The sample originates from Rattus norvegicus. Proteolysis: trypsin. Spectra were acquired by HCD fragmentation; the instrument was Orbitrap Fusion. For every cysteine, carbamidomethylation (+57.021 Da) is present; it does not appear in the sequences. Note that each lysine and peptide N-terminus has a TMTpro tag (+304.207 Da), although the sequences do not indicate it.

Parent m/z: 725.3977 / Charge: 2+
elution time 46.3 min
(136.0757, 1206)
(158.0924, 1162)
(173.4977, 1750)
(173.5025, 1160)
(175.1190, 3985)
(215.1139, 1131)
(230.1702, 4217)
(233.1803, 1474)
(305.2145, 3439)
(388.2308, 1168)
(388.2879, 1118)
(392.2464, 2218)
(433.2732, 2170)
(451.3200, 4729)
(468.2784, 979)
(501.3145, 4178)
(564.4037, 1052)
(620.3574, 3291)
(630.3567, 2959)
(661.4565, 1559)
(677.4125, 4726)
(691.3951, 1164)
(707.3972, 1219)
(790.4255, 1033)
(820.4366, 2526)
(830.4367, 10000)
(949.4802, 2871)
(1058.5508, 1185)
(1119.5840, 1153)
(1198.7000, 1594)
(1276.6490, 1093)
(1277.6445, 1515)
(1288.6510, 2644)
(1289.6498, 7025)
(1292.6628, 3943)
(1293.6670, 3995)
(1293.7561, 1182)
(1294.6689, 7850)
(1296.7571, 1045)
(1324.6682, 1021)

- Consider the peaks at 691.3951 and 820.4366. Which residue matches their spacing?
  The observed gap, 129.0415, agrees with the residue mass of glutamate (E), 129.0426.

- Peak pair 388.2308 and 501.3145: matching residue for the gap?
  Observed difference: 113.0837. Matching residue: leucine or isoleucine (L/I). Residue mass: 113.0841.

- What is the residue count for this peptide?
  It contains 11 residues.

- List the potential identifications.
  SIDAEELGVGR (99%)

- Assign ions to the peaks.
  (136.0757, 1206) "unassigned"
(158.0924, 1162) "y1-NH3"
(173.4977, 1750) "unassigned"
(173.5025, 1160) "unassigned"
(175.1190, 3985) "y1"
(215.1139, 1131) "y2-NH3"
(230.1702, 4217) "unassigned"
(233.1803, 1474) "unassigned"
(305.2145, 3439) "cleaved tag"
(388.2308, 1168) "y4"
(388.2879, 1118) "unassigned"
(392.2464, 2218) "b1"
(433.2732, 2170) "unassigned"
(451.3200, 4729) "unassigned"
(468.2784, 979) "unassigned"
(501.3145, 4178) "y5"
(564.4037, 1052) "unassigned"
(620.3574, 3291) "b3"
(630.3567, 2959) "y6"
(661.4565, 1559) "unassigned"
(677.4125, 4726) "unassigned"
(691.3951, 1164) "b4"
(707.3972, 1219) "unassigned"
(790.4255, 1033) "unassigned"
(820.4366, 2526) "b5"
(830.4367, 10000) "y8"
(949.4802, 2871) "b6"
(1058.5508, 1185) "y10"
(1119.5840, 1153) "b8"
(1198.7000, 1594) "unassigned"
(1276.6490, 1093) "unassigned"
(1277.6445, 1515) "unassigned"
(1288.6510, 2644) "unassigned"
(1289.6498, 7025) "unassigned"
(1292.6628, 3943) "unassigned"
(1293.6670, 3995) "unassigned"
(1293.7561, 1182) "unassigned"
(1294.6689, 7850) "unassigned"
(1296.7571, 1045) "unassigned"
(1324.6682, 1021) "unassigned"

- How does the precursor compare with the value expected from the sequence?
  The calculated m/z equals 725.3971; accordingly, the error equals +0.9 ppm.